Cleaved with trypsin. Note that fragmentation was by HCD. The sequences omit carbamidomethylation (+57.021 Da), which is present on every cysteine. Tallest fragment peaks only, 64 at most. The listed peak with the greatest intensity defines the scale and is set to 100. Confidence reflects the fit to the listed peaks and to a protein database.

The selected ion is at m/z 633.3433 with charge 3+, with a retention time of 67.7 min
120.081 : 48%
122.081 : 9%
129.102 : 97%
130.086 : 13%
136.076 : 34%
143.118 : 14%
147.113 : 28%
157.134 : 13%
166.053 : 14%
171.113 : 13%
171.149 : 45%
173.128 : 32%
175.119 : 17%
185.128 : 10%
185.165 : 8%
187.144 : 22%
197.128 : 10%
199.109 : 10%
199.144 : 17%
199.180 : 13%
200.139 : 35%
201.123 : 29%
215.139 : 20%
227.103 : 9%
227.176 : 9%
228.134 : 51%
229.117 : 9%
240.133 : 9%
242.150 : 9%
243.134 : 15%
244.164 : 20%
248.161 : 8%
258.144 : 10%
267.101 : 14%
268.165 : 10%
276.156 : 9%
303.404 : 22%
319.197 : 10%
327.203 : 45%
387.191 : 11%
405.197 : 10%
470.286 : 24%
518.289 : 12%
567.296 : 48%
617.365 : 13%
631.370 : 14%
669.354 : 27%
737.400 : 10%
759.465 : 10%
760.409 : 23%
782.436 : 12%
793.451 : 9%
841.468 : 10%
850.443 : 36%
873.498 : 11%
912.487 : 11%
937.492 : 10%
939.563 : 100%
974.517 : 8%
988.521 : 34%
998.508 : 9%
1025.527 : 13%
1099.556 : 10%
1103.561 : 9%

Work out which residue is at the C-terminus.
Lysine (K)

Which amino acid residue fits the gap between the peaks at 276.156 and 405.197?
The gap amounts to 129.041; the matching residue is glutamate (E) at residue mass 129.043.

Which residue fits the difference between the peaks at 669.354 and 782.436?
Gap: 113.082 | Match: leucine or isoleucine (L/I) | Residue mass: 113.084

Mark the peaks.
y1 +K 147.113
y2 +E 276.156
y3 +E 405.197
y4 +I 518.289
y5 +L 631.370
y6 +E 760.409
y7 +I 873.498
y8 +D 988.521
b2 +SL 201.123
b6 669.354
b7 +L 782.436
b9 +QD 1025.527
y1-H2O 129.102
y1-NH3 130.086
y2-H2O 258.144
y3-H2O 387.191
y9-NH3 1099.556
a2 173.128

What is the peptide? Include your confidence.
- SLKPENLQDIELIEEK (99%)

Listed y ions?
y1, y2, y3, y4, y5, y6, y7 and y8.

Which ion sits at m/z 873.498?
That's y7 at m/z 873.498, in other words the last 7 residues (IELIEEK), charge 1+.

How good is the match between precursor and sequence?
The calculated m/z is 633.3421, so the error is +1.9 ppm.